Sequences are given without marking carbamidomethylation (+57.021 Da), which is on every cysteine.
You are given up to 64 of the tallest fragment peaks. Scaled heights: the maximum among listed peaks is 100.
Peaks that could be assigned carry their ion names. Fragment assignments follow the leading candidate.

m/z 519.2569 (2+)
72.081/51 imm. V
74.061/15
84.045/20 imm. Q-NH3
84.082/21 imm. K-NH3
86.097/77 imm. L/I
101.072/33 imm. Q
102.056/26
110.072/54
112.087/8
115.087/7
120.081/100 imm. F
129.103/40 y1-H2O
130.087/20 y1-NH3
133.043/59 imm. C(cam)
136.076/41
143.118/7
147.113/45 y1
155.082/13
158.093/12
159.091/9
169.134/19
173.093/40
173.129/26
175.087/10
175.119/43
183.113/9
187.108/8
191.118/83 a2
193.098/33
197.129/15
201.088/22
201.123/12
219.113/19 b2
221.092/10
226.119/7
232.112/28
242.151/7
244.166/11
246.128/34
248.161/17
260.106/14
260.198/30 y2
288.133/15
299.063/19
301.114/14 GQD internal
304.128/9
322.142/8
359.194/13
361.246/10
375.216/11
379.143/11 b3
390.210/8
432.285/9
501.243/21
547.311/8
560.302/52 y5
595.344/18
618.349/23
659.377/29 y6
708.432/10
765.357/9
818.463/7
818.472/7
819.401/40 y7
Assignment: AFCVGQDLK
Confidence in the match: 99%
Modifications: only the fixed ones; Elemental formula: C45H72N12O14S; Monoisotopic mass: 1036.5012 Da; Bond coverage: 5 of 8; Source protein: 1,2-epoxyphenylacetyl-CoA isomerase (paaG2, A0ABY3Z040); Location: 59-67; Organism: Streptomyces rimosus; Measured neutral mass: 1036.499 Da

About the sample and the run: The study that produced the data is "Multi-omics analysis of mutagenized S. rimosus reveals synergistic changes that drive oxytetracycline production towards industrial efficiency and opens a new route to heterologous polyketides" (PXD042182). Sample origin: Streptomyces rimosus subsp. rimosus. Experimental condition: material: cells. The digesting enzyme was trypsin. Instrument of acquisition: Q Exactive HF. Charge deconvolution was applied to those fragments whose charge was readable.